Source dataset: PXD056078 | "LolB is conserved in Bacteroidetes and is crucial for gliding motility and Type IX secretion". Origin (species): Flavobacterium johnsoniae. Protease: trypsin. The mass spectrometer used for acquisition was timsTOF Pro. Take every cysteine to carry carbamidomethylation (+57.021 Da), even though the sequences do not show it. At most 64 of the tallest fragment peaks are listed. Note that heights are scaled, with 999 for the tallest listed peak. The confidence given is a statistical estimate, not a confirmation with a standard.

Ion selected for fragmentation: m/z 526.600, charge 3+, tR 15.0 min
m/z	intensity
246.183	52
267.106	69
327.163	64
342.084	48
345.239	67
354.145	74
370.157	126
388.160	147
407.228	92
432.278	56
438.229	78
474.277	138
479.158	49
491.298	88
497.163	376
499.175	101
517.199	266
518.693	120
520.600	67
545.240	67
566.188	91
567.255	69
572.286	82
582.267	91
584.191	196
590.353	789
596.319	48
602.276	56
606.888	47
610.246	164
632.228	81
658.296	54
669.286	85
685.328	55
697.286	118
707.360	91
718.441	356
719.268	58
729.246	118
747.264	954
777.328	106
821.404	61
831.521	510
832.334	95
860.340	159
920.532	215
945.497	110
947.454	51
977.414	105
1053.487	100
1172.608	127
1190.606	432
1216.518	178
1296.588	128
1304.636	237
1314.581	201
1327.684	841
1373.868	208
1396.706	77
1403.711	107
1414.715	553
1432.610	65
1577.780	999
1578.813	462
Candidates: {"YSHEDDIKTGSVVK": 0.99}
Mods: none | Calculated mass: 1576.7733 Da | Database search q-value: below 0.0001 | Taxon: Flavobacterium johnsoniae | Neutral mass: 1576.778 Da | Residues whose order the peaks leave open: S11-V12, V13-K14
Peaks accounted for: y2 246.183 | y4 432.278 | y6 590.353 | y7 718.441 | y8 831.521 | y11 1190.606 | y12 1327.684 | y13 1414.715 | b3 388.160 | b4 517.199 | b5 632.228 | b6 747.264 | b7 860.340 | b9++ 545.240 | y11-H2O 1172.608 | y13-H2O 1396.706 | b3-H2O 370.157 | b6-H2O 729.246 | b11-NH3 1216.518 | b12-H2O 1314.581 | b12-NH3++ 658.296 | p-H2O+++ 520.600 | p 1577.780 | internal HE 267.106 | internal HEDD 497.163